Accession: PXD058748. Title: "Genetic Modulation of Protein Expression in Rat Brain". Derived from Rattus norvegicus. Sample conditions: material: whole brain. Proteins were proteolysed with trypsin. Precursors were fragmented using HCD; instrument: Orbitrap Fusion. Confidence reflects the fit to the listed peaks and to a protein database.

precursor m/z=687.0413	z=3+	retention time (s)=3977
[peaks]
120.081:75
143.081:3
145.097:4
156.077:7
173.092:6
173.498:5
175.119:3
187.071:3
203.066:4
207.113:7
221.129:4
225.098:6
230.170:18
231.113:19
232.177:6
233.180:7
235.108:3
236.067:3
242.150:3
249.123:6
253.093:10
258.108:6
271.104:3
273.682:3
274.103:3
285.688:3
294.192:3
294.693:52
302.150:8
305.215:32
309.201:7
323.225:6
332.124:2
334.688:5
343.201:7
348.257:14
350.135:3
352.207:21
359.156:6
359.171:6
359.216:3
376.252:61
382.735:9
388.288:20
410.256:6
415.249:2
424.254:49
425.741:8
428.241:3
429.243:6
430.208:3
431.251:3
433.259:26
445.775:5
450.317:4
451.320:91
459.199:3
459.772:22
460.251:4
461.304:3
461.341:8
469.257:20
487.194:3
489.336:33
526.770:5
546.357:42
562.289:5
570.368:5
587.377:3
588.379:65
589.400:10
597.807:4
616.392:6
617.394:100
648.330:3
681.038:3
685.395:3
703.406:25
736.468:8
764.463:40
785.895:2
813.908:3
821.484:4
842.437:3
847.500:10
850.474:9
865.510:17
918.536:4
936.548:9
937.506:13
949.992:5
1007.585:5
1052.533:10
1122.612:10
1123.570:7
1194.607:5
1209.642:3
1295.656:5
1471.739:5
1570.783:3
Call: [+304.2071]-AIGAFTAADSFDHK[+304.2071]
Conf.: high
Modified residues: a TMTpro tag on the N-terminus and a TMTpro tag on K14
Share of listed intensity explained: 78%
Cleavages seen: 13 of 13
Observed mass: 2058.102 Da
Order taken from the database: none
Marked peaks: 617.394 -> b4 | 451.320 -> y1 | 120.081 -> F immonium | 588.379 -> y2 | 376.252 -> b1 | 294.693 -> y2²⁺ | 546.357 -> b3 | 764.463 -> b5 | 489.336 -> b2 | 305.215 -> whole tag | 703.406 -> y3 | 352.207 -> y3²⁺ | 469.257 -> y5²⁺ | 231.113 -> internal-FT-H2O | 865.510 -> b6 | 348.257 -> a1 | 937.506 -> y5 | 1052.533 -> y6 | 1122.612 -> b9 | 847.500 -> b6-H2O | 253.093 -> internal-DH | 589.400 -> a4 | 850.474 -> y4 | 936.548 -> b7 | 736.468 -> a5 | 425.741 -> y4²⁺ | 461.341 -> a2 | 207.113 -> internal-SF-CO | 343.201 -> y3-H2O²⁺ | 1123.570 -> y7 | 173.092 -> internal-TA | 225.098 -> internal-DH-CO | 249.123 -> internal-FT | 359.156 -> internal-TAAD | 258.108 -> internal-AAD | 562.289 -> y7²⁺ | 1471.739 -> b12 | 1007.585 -> b8 | 526.770 -> y6²⁺ | 1295.656 -> y9 | 1194.607 -> y8 | 570.368 -> y2-H2O | 145.097 -> internal-TA-CO | 918.536 -> b7-H2O | 460.251 -> y5-H2O²⁺ | 597.807 -> y8²⁺ | 203.066 -> internal-DS | 221.129 -> internal-FT-CO | 1570.783 -> y12 | 350.135 -> internal-DSF | 242.150 -> internal-IGA | 487.194 -> internal-SFDH | 681.038 -> precursor-H2O³⁺ | 274.103 -> internal-ADS | 1209.642 -> b10 | 842.437 -> y13²⁺ | 685.395 -> y3-H2O | 187.071 -> internal-AD | 648.330 -> y9²⁺ | 235.108 -> internal-SF | 143.081 -> internal-AA | 785.895 -> y12²⁺ | 332.124 -> internal-DSF-H2O